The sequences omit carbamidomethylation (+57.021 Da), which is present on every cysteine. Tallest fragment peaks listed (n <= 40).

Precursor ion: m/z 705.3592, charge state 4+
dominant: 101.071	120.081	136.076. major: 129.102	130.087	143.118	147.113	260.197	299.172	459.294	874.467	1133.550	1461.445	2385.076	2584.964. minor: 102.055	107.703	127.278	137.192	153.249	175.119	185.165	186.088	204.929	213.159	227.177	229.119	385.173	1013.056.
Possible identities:
  TTVEAMAAAVSNAGLQGIVCSAQEAGAIK - 60%
  other - 40%
What each peak is:
Imm-Q 101.071
Imm-E 102.055
y1-H2O 129.102
y1-NH3 130.087
y1 147.113
y2 260.197
int(GLQ) 299.172
y5 459.294
y9 874.467
y11 1133.550

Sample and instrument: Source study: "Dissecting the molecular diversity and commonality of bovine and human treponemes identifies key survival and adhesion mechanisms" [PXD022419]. Sample conditions: material: cell pellet. Cleavage enzyme: trypsin. Instrument of acquisition: Q Exactive.